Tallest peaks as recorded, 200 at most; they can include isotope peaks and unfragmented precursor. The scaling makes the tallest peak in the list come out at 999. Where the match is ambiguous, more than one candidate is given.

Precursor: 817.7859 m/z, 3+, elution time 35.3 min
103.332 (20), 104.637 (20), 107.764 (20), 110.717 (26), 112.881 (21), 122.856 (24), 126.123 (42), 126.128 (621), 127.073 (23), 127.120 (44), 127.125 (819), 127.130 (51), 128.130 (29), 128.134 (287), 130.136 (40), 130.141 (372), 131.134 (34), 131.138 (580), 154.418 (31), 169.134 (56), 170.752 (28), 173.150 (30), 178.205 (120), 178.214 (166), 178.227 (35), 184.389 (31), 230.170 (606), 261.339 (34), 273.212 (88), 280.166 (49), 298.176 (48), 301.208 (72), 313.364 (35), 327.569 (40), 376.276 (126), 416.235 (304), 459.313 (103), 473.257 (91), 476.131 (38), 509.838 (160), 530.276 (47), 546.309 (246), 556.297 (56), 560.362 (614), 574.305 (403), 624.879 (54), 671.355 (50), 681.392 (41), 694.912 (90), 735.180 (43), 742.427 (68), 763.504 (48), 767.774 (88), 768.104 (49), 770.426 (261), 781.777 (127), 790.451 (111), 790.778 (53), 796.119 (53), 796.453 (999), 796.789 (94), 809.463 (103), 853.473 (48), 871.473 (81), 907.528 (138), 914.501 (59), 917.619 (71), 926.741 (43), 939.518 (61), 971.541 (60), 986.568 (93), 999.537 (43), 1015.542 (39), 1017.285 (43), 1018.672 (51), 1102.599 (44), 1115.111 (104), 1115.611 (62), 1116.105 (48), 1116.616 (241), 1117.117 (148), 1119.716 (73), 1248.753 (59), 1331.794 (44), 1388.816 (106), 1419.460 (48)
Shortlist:
#1 (tmt)-ADGTPVTQGM(ox)ETTK(tmt)PSK(tmt): 99%
Mods: a TMT 6/10/11-plex tag on the N-terminus, oxidation on M10, a TMT 6/10/11-plex tag on K14 and a TMT 6/10/11-plex tag on K17 | Molecular formula: C96[13C]12H182N23[15N]3O35S | Calculated monoisotopic mass: 2450.3295 Da | Bond coverage: 14 of 16 | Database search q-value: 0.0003 | Neutral mass: 2450.336 Da | Order not fixed by the main ion series: G9-M10, P15-S16
Identified fragments:
126.123  reporter
126.128  reporter
127.120  reporter
127.125  reporter
127.130  reporter
128.130  reporter
128.134  reporter
130.136  reporter
130.141  reporter
131.134  reporter
131.138  reporter
230.170  cleaved tag
273.212  a_1
280.166  internal TPV-H2O
298.176  internal TPV
301.208  b_1
376.276  y_1
416.235  b_2
459.313  y_4++
473.257  b_3
509.838  y_5++
546.309  a_4
556.297  b_4-H2O
560.362  y_3
574.305  b_4
624.879  y_7++
671.355  b_5
742.427  a_6
770.426  b_6
796.453  precursor-CH4SO+++
796.789  precursor-CH4SO+++ isotope
871.473  b_7
907.528  y_13-CH4SO++
917.619  y_4
939.518  y_13++
971.541  a_8
999.537  b_8
1018.672  y_5
1119.716  y_6
1248.753  y_7
1331.794  y_8-CH4SO
1388.816  y_9-CH4SO

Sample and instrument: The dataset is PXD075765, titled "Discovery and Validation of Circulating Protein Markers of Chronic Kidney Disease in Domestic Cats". Taxon: Felis catus. Automated serum protein digestion on a liquid handler; nano RP-LC (C18, 50 cm, 180 min) on Orbitrap Fusion Lumos, positive DDA with HCD; cohort 2 used Vanquish Neo and FAIMS Pro (CV -45/-60/-75 V). The peptides result from digestion with trypsin. Instrument: Orbitrap Fusion Lumos.